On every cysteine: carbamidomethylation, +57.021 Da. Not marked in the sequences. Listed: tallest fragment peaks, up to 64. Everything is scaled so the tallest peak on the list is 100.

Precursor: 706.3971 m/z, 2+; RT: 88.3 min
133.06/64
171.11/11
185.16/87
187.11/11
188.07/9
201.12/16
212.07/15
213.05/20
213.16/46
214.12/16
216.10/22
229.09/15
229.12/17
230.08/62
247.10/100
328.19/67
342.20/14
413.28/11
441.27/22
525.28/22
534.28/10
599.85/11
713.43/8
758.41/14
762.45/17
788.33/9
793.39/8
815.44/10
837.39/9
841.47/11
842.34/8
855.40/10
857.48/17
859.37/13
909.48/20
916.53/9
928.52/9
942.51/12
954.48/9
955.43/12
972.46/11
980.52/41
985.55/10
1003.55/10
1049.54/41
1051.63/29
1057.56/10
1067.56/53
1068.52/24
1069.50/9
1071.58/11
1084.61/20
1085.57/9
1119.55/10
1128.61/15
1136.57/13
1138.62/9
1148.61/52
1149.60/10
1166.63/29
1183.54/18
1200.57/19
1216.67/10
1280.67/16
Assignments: 815.44 y7+; 928.52 y8+; 1057.56 y9+; 1128.61 y10+; 171.11 b2+; 1051.63 b10+
Top hit: VAIAELNNIIADR
Assignment confidence: 90%
Mods: none; Theoretical neutral mass: 1410.7831 Da; Backbone bonds with an ion: 6 of 12; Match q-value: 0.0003; From protein: Glycine--tRNA ligase (glyQS, A0A139KUN0); Position in protein: 490-502; Protein's organism: Bacteroides intestinalis; Stretches of unproven order: V1-A2, N7-I10, A11-R13
Likely co-fragmented peptide: VLDLIAHM[Oxidation]ASVNN, charge 2, m/z 706.86; its peaks: 133.06 y1+; 213.16 b2+; 247.10 y2+; 328.19 b3+; 441.27 b4+; 762.45 b7+; 788.33 y7+; 859.37 y8+; 909.48 b8+; 972.46 y9+; 980.52 b9+; 1067.56 b10+; 1166.63 b11+; 1200.57 y11+; 1280.67 b12+

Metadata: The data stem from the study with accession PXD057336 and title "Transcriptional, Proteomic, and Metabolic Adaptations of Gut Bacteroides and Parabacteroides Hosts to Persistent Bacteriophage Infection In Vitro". Cleaved with trypsin. Instrument and fragmentation method: Orbitrap Exploris 480, HCD.